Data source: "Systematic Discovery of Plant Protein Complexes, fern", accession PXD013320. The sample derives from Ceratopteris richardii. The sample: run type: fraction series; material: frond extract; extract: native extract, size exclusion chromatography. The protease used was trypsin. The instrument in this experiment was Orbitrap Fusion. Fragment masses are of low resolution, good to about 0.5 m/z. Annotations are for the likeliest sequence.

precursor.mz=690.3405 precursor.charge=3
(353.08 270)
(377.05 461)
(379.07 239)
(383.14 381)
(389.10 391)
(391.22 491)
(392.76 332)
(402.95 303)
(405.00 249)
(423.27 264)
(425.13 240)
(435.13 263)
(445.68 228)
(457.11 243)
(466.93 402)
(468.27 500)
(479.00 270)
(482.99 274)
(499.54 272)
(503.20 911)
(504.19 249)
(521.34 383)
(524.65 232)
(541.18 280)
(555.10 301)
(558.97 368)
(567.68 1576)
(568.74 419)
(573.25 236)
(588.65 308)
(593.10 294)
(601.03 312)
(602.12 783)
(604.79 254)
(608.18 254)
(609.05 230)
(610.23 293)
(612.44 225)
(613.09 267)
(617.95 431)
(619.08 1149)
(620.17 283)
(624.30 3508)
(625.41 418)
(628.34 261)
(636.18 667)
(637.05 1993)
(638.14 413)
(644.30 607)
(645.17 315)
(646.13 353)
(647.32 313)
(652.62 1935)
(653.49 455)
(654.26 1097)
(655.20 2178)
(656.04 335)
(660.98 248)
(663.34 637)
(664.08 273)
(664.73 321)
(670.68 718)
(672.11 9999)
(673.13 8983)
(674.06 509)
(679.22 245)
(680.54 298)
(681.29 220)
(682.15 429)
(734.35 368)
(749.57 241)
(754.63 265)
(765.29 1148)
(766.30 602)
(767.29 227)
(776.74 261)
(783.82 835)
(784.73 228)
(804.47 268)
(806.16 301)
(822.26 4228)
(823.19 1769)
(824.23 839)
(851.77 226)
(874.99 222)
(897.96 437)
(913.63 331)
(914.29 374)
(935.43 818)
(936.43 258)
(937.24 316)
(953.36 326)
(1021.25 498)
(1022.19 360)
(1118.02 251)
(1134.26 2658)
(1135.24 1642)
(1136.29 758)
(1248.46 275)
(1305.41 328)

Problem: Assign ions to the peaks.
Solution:
y(4)	503.20
y(4) 13C	504.19
y(9)^2	524.65
b(10)^2	567.68
b(11)^2	624.30
b(12)^2	652.62
y(6)	765.29
y(6) 13C	766.30
b(14)^2	783.82
y(7)	822.26
y(7) 13C	823.19
y(8)	935.43
y(8) 13C	936.43
b(9)	1021.25
b(9) 13C	1022.19
b(10)	1134.26
b(10) 13C	1135.24

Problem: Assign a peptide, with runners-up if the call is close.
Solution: LEDSNFEDALIGYVDLQK
Match probability: 99%

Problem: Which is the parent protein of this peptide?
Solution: Thylakoid lumenal 17.4 kDa protein, chloroplastic (KP509_38G025800, A0A8T2Q334), residues 211 to 228.

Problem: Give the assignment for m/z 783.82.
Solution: m/z 783.82 is identified as b(14)^2, representing the first 14 residues (LEDSNFEDALIGYV), charge 2+.

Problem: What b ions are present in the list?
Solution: b9, b10, b11, b12 and b14.